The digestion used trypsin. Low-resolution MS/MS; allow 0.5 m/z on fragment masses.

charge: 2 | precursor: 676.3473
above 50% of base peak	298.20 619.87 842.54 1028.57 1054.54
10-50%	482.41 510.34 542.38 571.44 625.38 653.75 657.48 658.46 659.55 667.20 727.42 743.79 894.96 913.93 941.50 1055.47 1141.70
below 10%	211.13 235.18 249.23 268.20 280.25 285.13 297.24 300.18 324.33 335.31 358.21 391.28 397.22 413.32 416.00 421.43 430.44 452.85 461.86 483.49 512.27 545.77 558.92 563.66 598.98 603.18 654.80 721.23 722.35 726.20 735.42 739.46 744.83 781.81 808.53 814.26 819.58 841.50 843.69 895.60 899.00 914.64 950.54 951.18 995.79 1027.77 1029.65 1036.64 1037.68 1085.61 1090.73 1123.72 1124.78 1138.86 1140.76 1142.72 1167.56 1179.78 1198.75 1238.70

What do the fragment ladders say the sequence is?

The precursor sits at m/z 676.3473 with charge 2+, so the neutral mass is 1350.680 Da.

y series (read from the C-terminus; start 19.018, water plus a proton):
y? 298.20: +279.18 = a gap that this step does not resolve
y? 413.32: +115.12 = D
y? 542.38: +129.06 = E
y? 727.42: +185.04 = a gap that could be A + N, or G + K/Q
y? 842.54: +115.12 = D
y? 1028.57: +186.03 = W
y? 1141.70: +113.13 = L/I
y? 1238.70: +97.00 = P
Remaining mass between the last y ion and MH+: 112.99 = L/I

b series read N-terminus first; origin at a proton (1.007):
b2 211.13: +210.12 = a gap that could be L/I + P
b3 324.33: +113.20 = L/I
b4 510.34: +186.01 = W
b5 625.38: +115.04 = D
b6 739.46: +114.08 = N
b? 1054.54: +315.08 = a gap that could be E + W
b? 1167.56: +113.02 = L/I
Remainder from the last b ion to MH+ minus water: 166.12 = a gap that this step does not resolve

Between the cleavages of b 739.46 and y 542.38, by the precursor mass: 70.85 = A

Partial sequence: LPLWDNAEDL[gap 166.12]. Read L as L or I.

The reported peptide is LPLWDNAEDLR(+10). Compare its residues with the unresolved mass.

R(+10) accounts for the 166.12 gap (calc. 166.109).
Peptide mass: 1350.681 Da (calculated).

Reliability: 99%
Peaks accounted for: 619.87 -> y10^2+, 1054.54 -> b9, 842.54 -> y7, 1028.57 -> y8, 298.20 -> y2, 1141.70 -> y9, 727.42 -> y6, 667.20 -> precursor-18^2+, 625.38 -> b5, 571.44 -> y9^2+, 482.41 -> a4, 1055.47 -> b9 iso1, 542.38 -> y4, 510.34 -> b4, 843.69 -> y7 iso1, 739.46 -> b6, 1238.70 -> y10, 324.33 -> b3, 413.32 -> y3, 1036.64 -> b9-18, 211.13 -> b2, 1037.68 -> b9-18 iso1, 1142.72 -> y9 iso1, 1167.56 -> b10, 1029.65 -> y8 iso1, 280.25 -> y2-18